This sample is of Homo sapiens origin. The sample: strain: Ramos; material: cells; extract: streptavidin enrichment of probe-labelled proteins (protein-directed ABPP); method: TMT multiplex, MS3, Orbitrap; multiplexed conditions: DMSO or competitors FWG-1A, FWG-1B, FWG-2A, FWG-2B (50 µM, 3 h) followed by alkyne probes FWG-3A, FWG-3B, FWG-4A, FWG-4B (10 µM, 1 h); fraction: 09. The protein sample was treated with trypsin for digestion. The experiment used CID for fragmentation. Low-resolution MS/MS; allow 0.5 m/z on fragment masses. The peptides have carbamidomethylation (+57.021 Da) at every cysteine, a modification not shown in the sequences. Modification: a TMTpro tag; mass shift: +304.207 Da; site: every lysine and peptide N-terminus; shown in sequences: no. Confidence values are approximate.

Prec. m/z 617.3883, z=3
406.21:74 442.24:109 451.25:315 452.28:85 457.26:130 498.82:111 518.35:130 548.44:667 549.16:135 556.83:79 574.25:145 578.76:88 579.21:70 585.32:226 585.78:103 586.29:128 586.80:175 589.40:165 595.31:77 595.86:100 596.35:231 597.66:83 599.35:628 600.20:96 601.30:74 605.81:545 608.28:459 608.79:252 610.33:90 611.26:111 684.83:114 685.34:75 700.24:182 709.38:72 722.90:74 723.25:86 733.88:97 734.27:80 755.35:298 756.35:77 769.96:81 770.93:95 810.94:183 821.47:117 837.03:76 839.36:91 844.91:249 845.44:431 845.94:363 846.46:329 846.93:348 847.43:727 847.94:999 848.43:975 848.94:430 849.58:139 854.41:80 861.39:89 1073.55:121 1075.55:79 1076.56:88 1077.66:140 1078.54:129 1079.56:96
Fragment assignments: 451.25 -> y1, 548.44 -> y4 2+, 605.81 -> y5 2+, 723.25 -> y7 2+, 406.21 -> b1, 755.35 -> b4, 854.41 -> b5, 452.28 -> y1 isotope, 756.35 -> b4 isotope
Candidates, best first:
* TAYDVLKK [0.99]
Formula: C67[13C]21H147N13[15N]6O22
Theoretical neutral mass: 1849.1495 Da
Share of listed intensity explained: 17%
Cleavages seen: 5 of 7
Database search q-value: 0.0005
Protein match: C-myc promoter-binding protein (DENND4A, Q7Z401)
Location: 792-799
Species: Homo sapiens
Observed mass: 1849.143 Da